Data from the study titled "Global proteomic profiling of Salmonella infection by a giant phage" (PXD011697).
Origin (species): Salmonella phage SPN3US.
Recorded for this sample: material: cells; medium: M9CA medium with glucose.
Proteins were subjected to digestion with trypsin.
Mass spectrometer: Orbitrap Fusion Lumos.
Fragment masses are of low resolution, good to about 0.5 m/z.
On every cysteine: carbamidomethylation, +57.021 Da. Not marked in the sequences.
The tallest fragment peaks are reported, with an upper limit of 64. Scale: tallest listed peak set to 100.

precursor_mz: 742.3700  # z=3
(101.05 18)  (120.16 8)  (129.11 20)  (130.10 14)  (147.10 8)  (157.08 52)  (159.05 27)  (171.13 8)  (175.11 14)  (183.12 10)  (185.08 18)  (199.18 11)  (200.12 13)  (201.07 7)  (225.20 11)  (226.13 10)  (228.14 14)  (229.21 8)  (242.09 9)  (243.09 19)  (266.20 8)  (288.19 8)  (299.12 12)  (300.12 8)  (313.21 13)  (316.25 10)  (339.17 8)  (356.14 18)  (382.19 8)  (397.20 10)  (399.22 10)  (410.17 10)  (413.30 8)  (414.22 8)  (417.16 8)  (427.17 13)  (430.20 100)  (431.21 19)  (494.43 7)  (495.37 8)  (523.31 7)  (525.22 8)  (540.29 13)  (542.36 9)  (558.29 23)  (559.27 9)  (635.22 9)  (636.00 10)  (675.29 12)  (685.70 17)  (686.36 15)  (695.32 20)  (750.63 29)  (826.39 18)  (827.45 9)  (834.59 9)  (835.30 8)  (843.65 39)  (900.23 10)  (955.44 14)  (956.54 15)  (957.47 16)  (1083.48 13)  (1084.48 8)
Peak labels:
| m/z | ion |
|---|---|
| 175.11 | y1 |
| 430.20 | y4 |
| 558.29 | y5 |
| 695.32 | y6 |
| 826.39 | y7 |
| 955.44 | y8 |
| 1083.48 | y9 |
| 542.36 | y9^2 |
| 635.22 | y10^2 |
| 685.70 | y11^2 |
| 750.63 | y12^2 |
| 843.65 | y13^2 |
| 900.23 | y14^2 |
| 185.08 | b2 |
| 313.21 | b3 |
| 427.17 | b4 |
| 540.29 | b5 |
| 956.54 | b8 |
| 636.00 | b10^2 |
| 410.17 | b4-17 |
| 523.31 | b5-17 |
| 399.22 | a4 |
| 157.08 | a2 or y1-18 |
| 834.59 | b13^2 or y13-18^2 |
| 159.05 | imm. W |
| 431.21 | y4 M+1 |
| 559.27 | y5 M+1 |
| 1084.48 | y9 M+1 |
Rank 1: ALQNLWETWQEMHKPGTR [near certain, 99%]
Molecular formula: C99H149N29O28S; Explained intensity: 59%; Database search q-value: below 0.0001; Precursor neutral mass: 2224.088 Da; Stretches of unproven order: A1-L2, P15-T17